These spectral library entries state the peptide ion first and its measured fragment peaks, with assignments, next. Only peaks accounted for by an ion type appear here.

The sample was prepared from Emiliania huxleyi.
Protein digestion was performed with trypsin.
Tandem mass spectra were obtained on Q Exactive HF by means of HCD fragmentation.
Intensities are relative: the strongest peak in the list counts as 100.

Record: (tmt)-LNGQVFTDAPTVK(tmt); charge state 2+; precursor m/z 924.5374
120.081=7 imm(F)
230.170=100 intact tag
270.145=7 internal APT
300.131=4 internal NGQ
315.260=16 a1
343.255=22 b1
359.249=2 y1-NH3
376.276=48 y1
429.303=4 a2
457.298=15 b2
475.345=11 y2
514.319=10 b3
576.394=3 y3
614.383=11 a4
625.351=2 b4-NH3
642.378=30 b4
655.433=2 y4-H2O
673.445=20 y4
713.452=5 a5
741.446=12 b5
744.482=17 y5
860.519=2 a6
888.513=4 b6
960.555=3 y7
1087.559=3 b8-NH3
1104.590=12 b8
1107.626=4 y8
Confidence in the match: confident, 99%

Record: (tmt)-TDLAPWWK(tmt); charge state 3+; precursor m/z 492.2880
159.092=52 imm(W)
230.171=86 intact tag
256.145=24 internal PW-CO
273.168=11 y2-NH3^2
284.140=20 internal PW
331.218=8 b1
376.276=100 y1
446.245=98 b2
531.335=6 a3
545.330=3 y2-NH3
559.329=57 b3
562.355=54 y2
602.373=8 a4
630.367=40 b4
748.435=7 y3
Confidence in the match: confident, 99%

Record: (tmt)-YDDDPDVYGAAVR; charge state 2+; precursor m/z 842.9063
136.076=26 imm(Y)
143.118=4 internal AV-CO
158.093=10 y1-NH3
171.113=3 internal AV
175.119=38 y1
185.092=4 internal DP-CO
200.103=5 internal GAA
213.087=17 internal DP
221.092=8 internal YG
230.171=100 intact tag
257.161=7 y2-NH3
292.130=8 internal YGA
312.156=9 internal PDV
320.161=4 internal VYG
328.198=5 y3-NH3
363.167=5 internal YGAA
365.239=13 a1
393.234=13 b1
473.283=6 y5
508.261=34 b2
623.288=54 b3
636.347=6 y6
720.306=5 b4-H2O
735.415=62 y7
738.315=71 b4
947.495=64 y9
950.395=27 b6
1049.464=12 b7
1062.521=5 y10
Confidence in the match: confident, 99%